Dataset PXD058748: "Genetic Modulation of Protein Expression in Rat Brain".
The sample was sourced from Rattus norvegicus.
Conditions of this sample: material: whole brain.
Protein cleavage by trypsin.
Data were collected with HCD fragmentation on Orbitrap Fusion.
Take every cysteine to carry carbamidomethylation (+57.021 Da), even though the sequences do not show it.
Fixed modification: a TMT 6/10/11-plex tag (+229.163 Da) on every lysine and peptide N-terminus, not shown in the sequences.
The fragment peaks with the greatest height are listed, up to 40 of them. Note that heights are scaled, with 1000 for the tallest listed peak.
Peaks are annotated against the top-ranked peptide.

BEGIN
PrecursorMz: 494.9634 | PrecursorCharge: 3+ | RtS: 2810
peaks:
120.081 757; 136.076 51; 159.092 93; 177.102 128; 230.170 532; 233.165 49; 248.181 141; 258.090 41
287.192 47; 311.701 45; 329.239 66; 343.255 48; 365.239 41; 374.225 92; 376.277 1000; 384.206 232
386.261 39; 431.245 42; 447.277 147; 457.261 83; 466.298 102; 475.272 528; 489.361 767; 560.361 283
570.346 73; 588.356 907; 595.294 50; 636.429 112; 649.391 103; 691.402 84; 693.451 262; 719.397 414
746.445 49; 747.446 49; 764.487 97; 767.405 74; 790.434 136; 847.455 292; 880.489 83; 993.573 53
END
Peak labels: immonium F (120.08), tag ion (230.17), b1 (287.19), b2 (374.23), y1 (376.28), a3 (447.28), b3-H2O (457.26), b3 (475.27), y2 (489.36), a4 (560.36), b4-H2O (570.35), b4 (588.36), y3 (636.43), a5 (691.40), y4 (693.45), b5 (719.40), y5 (764.49), b6 (790.43), b7 (847.46)
Rank 1: GSTLMAGFLK
Estimated confidence: 99%
Mods: only the fixed ones; Formula: C62[13C]8H117N13[15N]2O17S; Monoisotopic mass: 1481.8682 Da; Share of listed intensity explained: 81%; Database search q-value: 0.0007; Measured neutral mass: 1481.868 Da; Stretches of unproven order: none